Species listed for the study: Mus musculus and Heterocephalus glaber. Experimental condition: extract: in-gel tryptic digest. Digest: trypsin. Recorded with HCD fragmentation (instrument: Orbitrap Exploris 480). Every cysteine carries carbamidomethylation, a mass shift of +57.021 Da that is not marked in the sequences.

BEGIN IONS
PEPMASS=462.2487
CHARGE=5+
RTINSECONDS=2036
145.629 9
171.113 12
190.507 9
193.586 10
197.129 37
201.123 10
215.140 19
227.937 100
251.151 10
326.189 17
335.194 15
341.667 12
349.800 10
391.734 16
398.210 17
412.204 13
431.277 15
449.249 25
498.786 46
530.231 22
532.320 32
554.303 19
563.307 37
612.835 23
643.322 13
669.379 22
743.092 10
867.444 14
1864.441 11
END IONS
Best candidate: EILDSRGNPTVEVDLHTAKGR (0.90)
Theoretical neutral mass: 2306.1979 Da | Matched intensity: 53% | Bond coverage: 8 of 20 | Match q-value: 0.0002
Assigned peaks:
* 498.786 = y9²⁺
* 563.307 = y10²⁺
* 532.320 = y5
* 449.249 = y8²⁺
* 612.835 = y11²⁺
* 669.379 = y6
* 215.140 = a2
* 554.303 = y10-H2O²⁺
* 326.189 = y6-H2O²⁺
* 391.734 = y7²⁺
* 431.277 = y4
* 335.194 = y6²⁺
* 867.444 = b8-H2O
* 201.123 = internal TV
* 251.151 = internal LH